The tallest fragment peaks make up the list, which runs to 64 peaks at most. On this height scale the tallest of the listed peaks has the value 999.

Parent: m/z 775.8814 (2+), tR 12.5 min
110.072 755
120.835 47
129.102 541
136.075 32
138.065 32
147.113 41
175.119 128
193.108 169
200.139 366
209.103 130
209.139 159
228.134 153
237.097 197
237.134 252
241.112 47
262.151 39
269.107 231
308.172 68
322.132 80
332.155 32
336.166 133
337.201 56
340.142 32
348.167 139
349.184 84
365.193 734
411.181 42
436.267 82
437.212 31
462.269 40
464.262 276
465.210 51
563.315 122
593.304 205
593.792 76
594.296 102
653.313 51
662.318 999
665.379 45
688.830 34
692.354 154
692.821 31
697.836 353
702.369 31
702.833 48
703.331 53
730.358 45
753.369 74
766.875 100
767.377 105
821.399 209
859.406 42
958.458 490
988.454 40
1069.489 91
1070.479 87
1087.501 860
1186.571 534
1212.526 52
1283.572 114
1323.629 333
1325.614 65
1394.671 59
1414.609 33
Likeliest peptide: [Carbamidomethyl]-VAHVEHEETLSSR - 0.85
PTMs: carbamidomethylation on the N-terminus | Precursor mass error: -0.2 ppm | Share of listed intensity explained: 83% | Species: Homo sapiens | Neutral mass: 1549.748 Da
Interpreted peaks: 662.318 y11^2 | 1087.501 y9 | 110.072 Imm-H | 365.193 b3 | 129.102 a1 | 1186.571 y10 | 958.458 y8 | 200.139 a2 | 697.836 y12^2 | 1323.629 y11 | 464.262 b4 | 237.134 int(HV) | 821.399 y7 | 593.304 b5 | 209.139 int(HV-CO) | 692.354 y6 | 228.134 b2 | 209.103 int(AH) | 175.119 y1 | 563.315 y5 | 767.377 p-H2O^2 iso1 | 594.296 y10^2 iso1 | 766.875 p-H2O^2 | 1069.489 y9-H2O | 1070.479 y9-NH3 | 349.184 y3 | 436.267 a4 | 593.792 y10^2 | 308.172 int(AHV) | 1394.671 y12 | 337.201 a3 | 653.313 y11-H2O^2 | 730.358 b6 | 859.406 b7 | 988.454 b8 | 462.269 y4 | 262.151 y2 | 688.830 b12^2 | 332.155 y3-NH3 | 702.369 a6 | 437.212 int(AHVE)

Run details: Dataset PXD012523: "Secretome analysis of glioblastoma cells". Sample species: Homo sapiens. Recorded for this sample: strain: LN308 glioblastoma cell line; material: conditioned medium (secretome); medium: serum-free DMEM; extract: ethanol-precipitated proteins, tryptic digest. The protein sample was treated with trypsin for digestion. The spectra come from Q Exactive, and fragmentation was by HCD.